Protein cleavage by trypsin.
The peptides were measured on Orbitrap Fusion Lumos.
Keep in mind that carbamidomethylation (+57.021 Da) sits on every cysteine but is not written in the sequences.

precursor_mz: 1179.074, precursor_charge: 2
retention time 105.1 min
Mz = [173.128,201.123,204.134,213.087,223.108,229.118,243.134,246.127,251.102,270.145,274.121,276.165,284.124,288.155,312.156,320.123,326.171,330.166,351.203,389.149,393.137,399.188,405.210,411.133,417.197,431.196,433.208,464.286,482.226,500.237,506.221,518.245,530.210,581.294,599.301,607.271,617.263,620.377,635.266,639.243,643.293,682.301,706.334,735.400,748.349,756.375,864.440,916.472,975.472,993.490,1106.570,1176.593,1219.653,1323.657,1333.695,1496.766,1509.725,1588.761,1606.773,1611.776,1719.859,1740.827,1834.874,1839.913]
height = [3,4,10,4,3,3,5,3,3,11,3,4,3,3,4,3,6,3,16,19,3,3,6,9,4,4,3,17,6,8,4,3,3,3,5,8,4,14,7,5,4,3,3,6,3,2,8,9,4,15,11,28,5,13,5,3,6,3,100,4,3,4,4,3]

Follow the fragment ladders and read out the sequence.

With a charge of 2+, the precursor at m/z 1179.074 amounts to 2356.133 Da as a neutral molecule.

The y ladder begins at 19.018 (water plus a proton) and is read from the C-terminus:
y2 204.134: +185.116 = perhaps G + K (order unknown)
y3 351.203: +147.069 = F
y4 464.286: +113.083 = L/I
y? 620.377: +156.091 = perhaps R, or G + V (order unknown)
y? 735.400: +115.023 = D
y? 864.440: +129.040 = E
y? 993.490: +129.050 = E
y? 1106.570: +113.080 = L/I
y? 1219.653: +113.083 = L/I
y? 1333.695: +114.042 = N
y? 1496.766: +163.071 = Y
y? 1611.776: +115.010 = D
y? 1740.827: +129.051 = E
y? 1839.913: +99.086 = V
Remainder from the last y ion to MH+: 517.23 = residues not identified by this step

Stepping through the b ions from the N-terminus, beginning from a proton (1.007):
b? 288.155: +287.148 = perhaps M + R (order unknown)
b? 417.197: +129.042 = E
b? 518.245: +101.048 = T

Together the steps give {287.148}ETVEDYNLLEED{156.091}LF{185.116}, with each open stretch written as its mass. Any L could be I.

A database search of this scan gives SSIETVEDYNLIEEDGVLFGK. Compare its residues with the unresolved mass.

SSI accounts for the 287.148 gap (calc. 287.148).
GV accounts for the 156.091 gap (calc. 156.090).
GK accounts for the 185.116 gap (calc. 185.116).
Its calculated mass is 2356.132 Da, and the precursor gives 2356.133.

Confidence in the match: firm, 98%
Matched peaks: 204.134 is y2, 270.145 is b3-18, 288.155 is b3, 312.156 is internal SIE-18, 330.166 is internal SIE, 351.203 is y3, 393.137 is internal DYN, 399.188 is b4-18, 417.197 is b4, 464.286 is y4, 500.237 is b5-18, 506.221 is internal DYNL, 518.245 is b5, 599.301 is b6-18, 620.377 is y6, 735.400 is y7, 864.440 is y8, 975.472 is y9-18, 993.490 is y9, 1106.570 is y10, 1219.653 is y11, 1333.695 is y12, 1496.766 is y13, 1611.776 is y14, 1740.827 is y15, 1839.913 is y16
Likely co-fragmented peptide: SYCLDIPGEFPYPIVSDETR/2 at m/z 1179.55, with 251.102 is b2, 276.165 is y2, 405.210 is y3, 411.133 is b3, 607.271 is y5, 639.243 is b5, 706.334 is y6, 916.472 is y8, 1176.593 is y10, 1323.657 is y11, 1509.725 is y13, 1606.773 is y14, 1719.859 is y15, 1834.874 is y16